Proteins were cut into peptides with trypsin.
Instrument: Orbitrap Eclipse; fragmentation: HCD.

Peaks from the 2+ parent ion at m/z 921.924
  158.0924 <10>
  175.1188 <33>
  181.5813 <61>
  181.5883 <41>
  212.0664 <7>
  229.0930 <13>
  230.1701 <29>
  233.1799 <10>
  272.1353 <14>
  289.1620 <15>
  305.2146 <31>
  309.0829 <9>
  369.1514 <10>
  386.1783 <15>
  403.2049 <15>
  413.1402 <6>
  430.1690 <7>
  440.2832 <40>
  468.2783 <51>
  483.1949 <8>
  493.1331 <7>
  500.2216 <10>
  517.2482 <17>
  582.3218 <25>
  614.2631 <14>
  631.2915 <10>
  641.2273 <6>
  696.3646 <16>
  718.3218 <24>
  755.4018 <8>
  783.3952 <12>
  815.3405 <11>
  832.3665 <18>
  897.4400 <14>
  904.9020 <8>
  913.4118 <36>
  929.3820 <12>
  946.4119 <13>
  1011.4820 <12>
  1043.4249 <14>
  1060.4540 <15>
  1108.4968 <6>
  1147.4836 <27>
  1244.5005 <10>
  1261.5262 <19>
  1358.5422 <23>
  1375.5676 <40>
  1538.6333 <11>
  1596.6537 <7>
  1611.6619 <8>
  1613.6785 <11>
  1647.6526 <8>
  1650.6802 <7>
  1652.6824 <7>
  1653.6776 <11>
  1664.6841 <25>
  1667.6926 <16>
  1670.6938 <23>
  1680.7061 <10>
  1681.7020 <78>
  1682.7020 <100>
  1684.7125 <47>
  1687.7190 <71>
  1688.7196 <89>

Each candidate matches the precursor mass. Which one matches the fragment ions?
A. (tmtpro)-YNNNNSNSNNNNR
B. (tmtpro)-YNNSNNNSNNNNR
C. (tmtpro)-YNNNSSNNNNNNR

The answer is (tmtpro)-YNNSNNNSNNNNR, option B.

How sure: secure
Fragment annotation:
158.0924: y1-NH3
175.1188: y1
229.0930: int(NN)
272.1353: y2-NH3
289.1620: y2
305.2146: tag ion
386.1783: y3-NH3
403.2049: y3
430.1690: int(NNSN)
440.2832: a1
468.2783: b1
500.2216: y4-NH3
517.2482: y4
582.3218: b2
614.2631: y5-NH3
631.2915: y5
696.3646: b3
718.3218: y6
755.4018: a4
783.3952: b4
815.3405: y7-NH3
832.3665: y7
897.4400: b5
913.4118: p-NH3(2+)
929.3820: y8-NH3
946.4119: y8
1011.4820: b6
1043.4249: y9-NH3
1060.4540: y9
1108.4968: b7-NH3
1147.4836: y10
1244.5005: y11-NH3
1261.5262: y11
1358.5422: y12-NH3
1375.5676: y12